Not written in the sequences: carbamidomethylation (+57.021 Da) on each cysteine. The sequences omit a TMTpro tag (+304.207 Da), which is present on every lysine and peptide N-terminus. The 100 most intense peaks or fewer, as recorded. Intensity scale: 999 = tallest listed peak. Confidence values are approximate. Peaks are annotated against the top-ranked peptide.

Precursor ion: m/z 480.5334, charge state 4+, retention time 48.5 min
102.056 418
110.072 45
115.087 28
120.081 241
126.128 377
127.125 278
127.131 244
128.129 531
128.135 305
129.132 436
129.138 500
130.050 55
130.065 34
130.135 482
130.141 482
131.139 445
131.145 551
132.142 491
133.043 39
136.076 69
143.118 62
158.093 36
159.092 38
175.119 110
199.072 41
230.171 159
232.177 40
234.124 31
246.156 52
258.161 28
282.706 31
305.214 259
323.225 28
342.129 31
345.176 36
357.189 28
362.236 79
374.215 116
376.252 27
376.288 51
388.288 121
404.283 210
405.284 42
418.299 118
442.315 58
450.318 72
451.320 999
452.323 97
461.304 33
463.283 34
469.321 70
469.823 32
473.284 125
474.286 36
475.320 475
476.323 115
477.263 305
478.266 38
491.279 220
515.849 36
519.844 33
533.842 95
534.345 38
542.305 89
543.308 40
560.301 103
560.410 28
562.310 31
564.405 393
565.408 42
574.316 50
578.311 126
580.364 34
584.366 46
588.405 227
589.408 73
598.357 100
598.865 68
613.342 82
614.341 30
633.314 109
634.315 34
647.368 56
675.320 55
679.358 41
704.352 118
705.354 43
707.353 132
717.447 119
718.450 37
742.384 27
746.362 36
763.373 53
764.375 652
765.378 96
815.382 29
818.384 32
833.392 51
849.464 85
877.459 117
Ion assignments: immonium E (102.056) | immonium F (120.081) | reporter (126.128) | reporter (127.125) | reporter (127.131) | reporter (128.129) | reporter (128.135) | reporter (129.132) | reporter (129.138) | reporter (130.135) | reporter (130.141) | reporter (131.139) | reporter (131.145) | reporter (132.142) | whole tag (305.214) | int(DPE) (342.129) | b_1 (362.236) | y_2++ (442.315) | y_1 (451.320) | y_1 isotope (452.323) | b_2 (477.263) | b_2 isotope (478.266) | y_3++ (515.849) | b_3 (574.316) | b_5 (818.384)
Peptide: GDPEDAFKK [0.99]
Formula: C68[13C]21H142N14[15N]6O25
Calculated mass: 1918.0982 Da
Backbone bonds with an ion: 7 of 8
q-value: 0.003
Probably co-isolated: GESEGLLK [z=3] - b_2 (491.279) | y_2 (564.405) | b_3 (578.311) | b_4 (707.353) | b_5 (764.375) | b_6 (877.459)

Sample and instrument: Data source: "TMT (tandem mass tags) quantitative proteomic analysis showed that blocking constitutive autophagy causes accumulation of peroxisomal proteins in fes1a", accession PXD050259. Species of origin: Arabidopsis thaliana. Recorded for this sample: material: seedlings; medium: MS solid medium. The digesting enzyme was trypsin. Instrument: Q Exactive HF; fragmentation: HCD.